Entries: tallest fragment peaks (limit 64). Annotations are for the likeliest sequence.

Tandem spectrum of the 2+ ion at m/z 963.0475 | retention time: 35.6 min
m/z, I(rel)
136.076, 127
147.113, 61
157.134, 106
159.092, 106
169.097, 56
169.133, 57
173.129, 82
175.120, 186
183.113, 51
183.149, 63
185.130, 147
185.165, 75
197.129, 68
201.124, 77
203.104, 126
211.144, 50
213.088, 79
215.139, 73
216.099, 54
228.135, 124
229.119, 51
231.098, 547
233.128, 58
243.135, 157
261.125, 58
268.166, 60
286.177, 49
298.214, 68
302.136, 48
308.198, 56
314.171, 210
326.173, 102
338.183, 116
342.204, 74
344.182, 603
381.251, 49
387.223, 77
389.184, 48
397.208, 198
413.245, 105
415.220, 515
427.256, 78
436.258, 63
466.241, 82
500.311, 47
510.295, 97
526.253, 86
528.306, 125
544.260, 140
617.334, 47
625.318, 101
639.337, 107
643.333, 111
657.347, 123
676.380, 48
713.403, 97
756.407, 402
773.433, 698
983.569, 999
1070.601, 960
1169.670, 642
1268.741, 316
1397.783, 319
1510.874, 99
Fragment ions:
175.12 y1+
338.18 y2+
466.24 y3+
676.38 y5+
773.43 y6+
983.57 y8+
1070.60 y9+
1169.67 y10+
1268.74 y11+
1397.78 y12+
1510.87 y13+
231.10 b2+
344.18 b3+
415.22 b4+
528.31 b5+
657.35 b6+
213.09 b2-H2O+
326.17 b3-H2O+
397.21 b4-H2O+
510.30 b5-H2O+
639.34 b6-H2O+
203.10 a2+
387.22 a4+
500.31 a5+
157.13 int LA-CO
183.15 int PL-CO
185.13 int LA
201.12 int EV-CO
211.14 int PL
215.14 int EL-CO
229.12 int EV
243.14 int EL
268.17 int VVS-H2O
286.18 int VVS
298.21 int LAI
308.20 int PLP
314.17 int ELA
342.20 int IEV
427.26 int ELAI
436.26 int PPLQ
136.08 imm Y
Putative peptide: TELAIEVVSPLPPLQYR
P(correct): 99%
PTMs: none | Elemental formula: C89H145N21O26 | Error: +7.0 ppm | Share of listed intensity explained: 81% | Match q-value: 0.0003

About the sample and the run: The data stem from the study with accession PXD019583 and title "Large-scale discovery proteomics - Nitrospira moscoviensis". Origin (species): Nitrospira moscoviensis. The sample: strain: M-1; genome: NZ_CP011801.1; material: cells; medium: NOB mineral salts medium with nitrite; setting: membrane bioreactor, steady state; extract: membrane protein fraction (DDM solubilised). Digestion enzyme: trypsin. Tandem mass spectra were obtained on Q Exactive.